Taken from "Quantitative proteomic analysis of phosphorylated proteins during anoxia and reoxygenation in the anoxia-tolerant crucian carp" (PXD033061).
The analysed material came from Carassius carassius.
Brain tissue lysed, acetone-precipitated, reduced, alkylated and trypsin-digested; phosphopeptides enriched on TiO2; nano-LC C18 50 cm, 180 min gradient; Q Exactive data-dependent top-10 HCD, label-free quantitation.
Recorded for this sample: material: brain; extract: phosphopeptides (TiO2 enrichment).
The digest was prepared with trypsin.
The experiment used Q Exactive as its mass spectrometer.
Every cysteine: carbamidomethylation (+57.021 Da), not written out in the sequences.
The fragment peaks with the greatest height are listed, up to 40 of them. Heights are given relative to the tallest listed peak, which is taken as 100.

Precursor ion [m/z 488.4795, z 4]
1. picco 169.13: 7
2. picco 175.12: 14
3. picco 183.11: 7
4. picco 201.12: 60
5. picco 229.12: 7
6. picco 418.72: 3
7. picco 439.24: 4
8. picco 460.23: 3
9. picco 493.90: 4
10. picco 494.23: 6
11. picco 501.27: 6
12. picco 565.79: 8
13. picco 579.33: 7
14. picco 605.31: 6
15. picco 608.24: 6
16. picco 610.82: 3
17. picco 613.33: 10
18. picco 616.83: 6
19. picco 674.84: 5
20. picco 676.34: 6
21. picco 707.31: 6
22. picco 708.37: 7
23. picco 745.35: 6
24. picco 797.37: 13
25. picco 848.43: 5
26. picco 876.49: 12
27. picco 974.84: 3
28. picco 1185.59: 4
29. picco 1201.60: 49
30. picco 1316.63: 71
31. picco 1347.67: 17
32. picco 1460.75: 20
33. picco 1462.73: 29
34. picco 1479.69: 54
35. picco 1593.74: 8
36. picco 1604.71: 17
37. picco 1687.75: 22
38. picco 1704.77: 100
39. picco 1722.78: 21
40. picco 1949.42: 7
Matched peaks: 175.12 [y1] | 201.12 [a2] | 229.12 [b2] | 493.90 [y11^3] | 494.23 [y11^3 iso1] | 501.27 [y7^2] | 565.79 [y8^2] | 579.33 [y4] | 708.37 [y5] | 797.37 [y12^2] | 1201.60 [y9] | 1316.63 [y10] | 1479.69 [y11] | 1593.74 [y12] | 1704.77 [y13-18] | 1722.78 [y13]
Proposed peptides:
  DLENYDAERHEEFKR (99%)
Modified residues: none
Monoisotopic mass: 1949.8868 Da
Mass error: +1.1 ppm
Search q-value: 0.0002
Order not fixed by the main ion series: D1-L2, R9-H10, E12-K14